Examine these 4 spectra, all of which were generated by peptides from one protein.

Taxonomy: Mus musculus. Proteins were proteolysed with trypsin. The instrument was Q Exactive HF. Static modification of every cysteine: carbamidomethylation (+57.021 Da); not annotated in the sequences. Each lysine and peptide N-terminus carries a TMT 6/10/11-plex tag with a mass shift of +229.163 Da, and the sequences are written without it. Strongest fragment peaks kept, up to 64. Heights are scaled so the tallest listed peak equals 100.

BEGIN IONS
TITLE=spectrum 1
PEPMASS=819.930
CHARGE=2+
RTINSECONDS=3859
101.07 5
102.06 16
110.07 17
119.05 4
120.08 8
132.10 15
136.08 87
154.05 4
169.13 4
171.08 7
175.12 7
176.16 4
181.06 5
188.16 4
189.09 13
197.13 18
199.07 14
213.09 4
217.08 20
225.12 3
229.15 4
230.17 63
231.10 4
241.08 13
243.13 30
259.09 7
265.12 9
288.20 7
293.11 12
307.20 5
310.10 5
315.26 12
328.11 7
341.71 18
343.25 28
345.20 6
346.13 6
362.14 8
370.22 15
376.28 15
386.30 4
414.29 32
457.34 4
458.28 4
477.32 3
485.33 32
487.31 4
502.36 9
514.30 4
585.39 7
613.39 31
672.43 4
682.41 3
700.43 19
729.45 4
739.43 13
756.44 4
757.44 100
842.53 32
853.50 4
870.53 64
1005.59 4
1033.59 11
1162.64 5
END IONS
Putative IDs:
  LAAQSGLYESEEL - 0.99
What each peak is: 101.07 [imm Q]; 102.06 [imm E]; 132.10 [y1]; 136.08 [imm Y]; 189.09 [internal ES-28]; 199.07 [internal ES-18]; 217.08 [internal ES]; 230.17 [intact tag]; 231.10 [internal EE-28]; 241.08 [internal EE-18]; 243.13 [y2-18]; 259.09 [internal EE]; 265.12 [internal YE-28]; 293.11 [internal YE]; 315.26 [a1]; 328.11 [internal ESE-18]; 343.25 [b1]; 346.13 [internal ESE]; 386.30 [a2]; 414.29 [b2]; 457.34 [a3]; 485.33 [b3]; 585.39 [a4]; 613.39 [b4]; 672.43 [a5]; 682.41 [b5-18]; 700.43 [b5]; 729.45 [a6]; 739.43 [b6-18]; 757.44 [b6]; 842.53 [a7]; 853.50 [b7-17]; 870.53 [b7]; 1005.59 [a8]; 1033.59 [b8]; 1162.64 [b9]

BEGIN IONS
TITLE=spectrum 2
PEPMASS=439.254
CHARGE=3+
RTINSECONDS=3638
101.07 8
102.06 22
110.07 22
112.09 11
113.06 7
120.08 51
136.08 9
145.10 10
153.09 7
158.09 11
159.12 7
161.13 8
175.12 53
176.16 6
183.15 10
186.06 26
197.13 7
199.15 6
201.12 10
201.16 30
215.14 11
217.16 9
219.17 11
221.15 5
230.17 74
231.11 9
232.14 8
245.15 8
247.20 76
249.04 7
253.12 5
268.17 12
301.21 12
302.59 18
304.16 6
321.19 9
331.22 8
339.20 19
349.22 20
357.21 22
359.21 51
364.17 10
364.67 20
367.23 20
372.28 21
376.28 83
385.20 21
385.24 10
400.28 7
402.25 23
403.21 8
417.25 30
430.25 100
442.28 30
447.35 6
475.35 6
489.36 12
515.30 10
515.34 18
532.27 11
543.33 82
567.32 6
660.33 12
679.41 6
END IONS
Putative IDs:
  EALIQDLER - 0.99
What each peak is: 101.07 [imm Q]; 102.06 [imm E]; 112.09 [imm R-17]; 158.09 [y1-17]; 175.12 [y1]; 230.17 [intact tag]; 304.16 [y2]; 331.22 [a1]; 359.21 [b1]; 402.25 [a2]; 417.25 [y3]; 430.25 [b2]; 515.34 [a3]; 532.27 [y4]; 543.33 [b3]; 660.33 [y5]

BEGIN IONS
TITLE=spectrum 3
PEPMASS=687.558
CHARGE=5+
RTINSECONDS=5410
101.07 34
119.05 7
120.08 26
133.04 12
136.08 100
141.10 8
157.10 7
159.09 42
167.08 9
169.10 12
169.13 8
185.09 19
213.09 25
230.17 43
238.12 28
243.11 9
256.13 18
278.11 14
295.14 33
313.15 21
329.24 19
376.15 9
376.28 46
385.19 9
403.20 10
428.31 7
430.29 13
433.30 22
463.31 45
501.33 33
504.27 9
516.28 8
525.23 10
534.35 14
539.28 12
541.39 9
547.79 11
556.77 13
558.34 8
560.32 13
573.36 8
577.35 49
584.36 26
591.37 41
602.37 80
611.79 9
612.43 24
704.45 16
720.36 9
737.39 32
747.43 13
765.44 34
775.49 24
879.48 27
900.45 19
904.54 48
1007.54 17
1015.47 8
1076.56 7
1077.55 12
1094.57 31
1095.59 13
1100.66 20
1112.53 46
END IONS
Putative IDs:
  VTATYNQSPASFLSSILPSQPDYCNSK - 0.99
What each peak is: 101.07 [imm Q]; 120.08 [imm F]; 133.04 [imm C(cam)]; 136.08 [imm Y]; 141.10 [internal PA-28]; 157.10 [internal SP-28]; 167.08 [internal SP-18]; 169.10 [internal PA]; 185.09 [internal SP]; 213.09 [internal PD]; 230.17 [intact tag]; 238.12 [internal SPA-18]; 243.11 [internal NQ]; 256.13 [internal SPA]; 278.11 [internal YN]; 295.14 [internal QSP-18]; 313.15 [internal QSP]; 329.24 [b1]; 376.15 [internal PDY]; 376.28 [y1]; 403.20 [internal PASF]; 430.29 [b2]; 463.31 [y2]; 501.33 [b3]; 516.28 [internal PASFL]; 525.23 [internal PSQPD]; 556.77 [y7^2]; 560.32 [y3-17]; 577.35 [y3]; 584.36 [b4-18]; 602.37 [b4]; 611.79 [y8-18^2]; 720.36 [y4-17]; 737.39 [y4]; 747.43 [b5-18]; 765.44 [b5]; 879.48 [b6]; 900.45 [y5]; 1007.54 [b7]; 1015.47 [y6]; 1076.56 [b8-18]; 1077.55 [b8-17]; 1094.57 [b8]; 1112.53 [y7]

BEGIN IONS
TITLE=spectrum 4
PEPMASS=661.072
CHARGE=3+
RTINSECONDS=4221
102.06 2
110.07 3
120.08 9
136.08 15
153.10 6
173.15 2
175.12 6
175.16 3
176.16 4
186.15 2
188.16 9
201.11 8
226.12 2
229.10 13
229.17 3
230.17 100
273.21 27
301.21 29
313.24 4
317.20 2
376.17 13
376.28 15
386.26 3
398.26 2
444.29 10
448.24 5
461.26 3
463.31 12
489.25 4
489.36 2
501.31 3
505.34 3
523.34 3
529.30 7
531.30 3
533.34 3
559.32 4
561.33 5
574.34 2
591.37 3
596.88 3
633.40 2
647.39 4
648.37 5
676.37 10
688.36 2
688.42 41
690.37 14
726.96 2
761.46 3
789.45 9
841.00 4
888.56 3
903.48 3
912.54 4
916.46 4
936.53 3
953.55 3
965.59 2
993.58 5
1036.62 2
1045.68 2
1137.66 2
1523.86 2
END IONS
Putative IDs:
  APMFIFKPQSK - 0.99
What each peak is: 120.08 [imm F]; 230.17 [intact tag]; 273.21 [a1]; 301.21 [b1]; 376.17 [internal PMF]; 376.28 [y1]; 398.26 [b2]; 463.31 [y2]; 489.25 [internal PMFI]; 501.31 [a3]; 523.34 [y5^2]; 529.30 [b3]; 574.34 [y3-17]; 591.37 [y3]; 596.88 [y6^2]; 647.39 [b7^2]; 648.37 [a4]; 676.37 [b4]; 688.42 [y4]; 726.96 [y8^2]; 761.46 [a5]; 789.45 [b5]; 841.00 [y10^2]; 936.53 [b6]; 993.58 [internal PMFIFK]; 1045.68 [y5]

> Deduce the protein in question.
Myotilin (Myot, Q9JIF9).

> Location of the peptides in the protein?
VTATYNQSPASFLSSILPSQPDYCNSK (84-110), EALIQDLER (154-162), APMFIFKPQSK (346-356), LAAQSGLYESEEL (484-496).

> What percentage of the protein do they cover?
12% (60 of 496 residues).